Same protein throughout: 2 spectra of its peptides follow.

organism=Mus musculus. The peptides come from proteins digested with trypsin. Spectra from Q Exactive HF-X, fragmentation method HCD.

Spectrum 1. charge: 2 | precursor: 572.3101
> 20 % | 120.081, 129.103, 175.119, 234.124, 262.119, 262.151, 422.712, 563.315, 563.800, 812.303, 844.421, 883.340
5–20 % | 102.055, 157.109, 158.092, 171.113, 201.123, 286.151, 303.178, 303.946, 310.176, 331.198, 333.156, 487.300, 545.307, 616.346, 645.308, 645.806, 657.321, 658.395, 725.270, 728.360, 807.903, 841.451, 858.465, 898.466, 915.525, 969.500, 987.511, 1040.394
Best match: RELEEALGAR
How sure: very strong
Fragment annotation: {"102.055": "Imm-E", "157.109": "y1-H2O", "158.092": "y1-NH3", "171.113": "int LG", "175.119": "y1", "286.151": "b2", "303.178": "y3", "487.300": "y5", "563.800": "precursor-NH3 2+", "616.346": "y6", "657.321": "b5", "728.360": "b6", "841.451": "b7", "858.465": "y8", "898.466": "b8", "969.500": "b9", "987.511": "y9"}
Likely interfering peptide: NFASC[Carbamidomethyl]MGDSR, charge 2, m/z 572.73; its peaks: b2 262.119, y2 262.151, b3 333.156, y6 725.270, y7 812.303, y8 883.340

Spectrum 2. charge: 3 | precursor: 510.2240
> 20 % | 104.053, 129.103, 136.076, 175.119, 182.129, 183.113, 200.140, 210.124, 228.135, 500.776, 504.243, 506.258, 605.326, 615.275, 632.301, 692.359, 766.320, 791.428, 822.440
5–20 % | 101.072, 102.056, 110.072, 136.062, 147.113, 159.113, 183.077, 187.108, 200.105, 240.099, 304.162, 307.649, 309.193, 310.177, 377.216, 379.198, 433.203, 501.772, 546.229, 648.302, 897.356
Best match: MREEYGMQAEER
How sure: very strong
Fragment annotation: {"101.072": "Imm-Q", "102.056": "Imm-E", "104.053": "Imm-M", "136.076": "Imm-Y", "175.119": "y1", "304.162": "y2", "307.649": "y5-H2O 2+", "433.203": "y3", "504.243": "y4", "546.229": "b4", "615.275": "y5-NH3", "632.301": "y5", "766.320": "b6", "897.356": "b7"}

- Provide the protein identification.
  Synemin (Synm, Q70IV5).